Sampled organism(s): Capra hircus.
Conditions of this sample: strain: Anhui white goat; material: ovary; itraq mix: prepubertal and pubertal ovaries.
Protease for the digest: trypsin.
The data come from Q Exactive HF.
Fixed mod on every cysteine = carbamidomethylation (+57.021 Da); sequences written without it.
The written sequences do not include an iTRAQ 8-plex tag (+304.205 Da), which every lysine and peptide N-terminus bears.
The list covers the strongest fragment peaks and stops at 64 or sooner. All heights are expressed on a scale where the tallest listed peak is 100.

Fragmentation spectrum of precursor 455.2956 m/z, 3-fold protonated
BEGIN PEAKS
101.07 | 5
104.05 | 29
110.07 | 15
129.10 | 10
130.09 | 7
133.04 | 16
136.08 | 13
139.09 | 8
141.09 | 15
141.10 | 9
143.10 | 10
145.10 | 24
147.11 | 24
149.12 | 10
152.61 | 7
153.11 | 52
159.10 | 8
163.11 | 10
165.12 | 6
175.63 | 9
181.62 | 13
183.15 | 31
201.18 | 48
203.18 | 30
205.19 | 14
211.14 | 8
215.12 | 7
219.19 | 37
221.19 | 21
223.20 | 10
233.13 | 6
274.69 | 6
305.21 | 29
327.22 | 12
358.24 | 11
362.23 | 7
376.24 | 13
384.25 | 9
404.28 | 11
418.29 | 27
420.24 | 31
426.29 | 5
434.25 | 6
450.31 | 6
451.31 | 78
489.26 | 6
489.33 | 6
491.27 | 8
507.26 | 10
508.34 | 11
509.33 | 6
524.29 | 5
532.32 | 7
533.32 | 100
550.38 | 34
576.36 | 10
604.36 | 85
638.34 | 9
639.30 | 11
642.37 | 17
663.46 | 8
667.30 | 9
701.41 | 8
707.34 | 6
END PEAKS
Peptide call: IDAPIVK 99%
Mods: only the fixed ones; Formula: C49[13C]14H110N14[15N]2O16; Calculated monoisotopic mass: 1362.8696 Da; Precursor error: -3.4 ppm; Intensity explained: 34%; Measured neutral mass: 1362.865 Da
Annotated peaks:
whole tag 305.21
b1 418.29
y1 451.31
b2 533.32
y2 550.38
a3 576.36
b3 604.36
y3 663.46
b4 701.41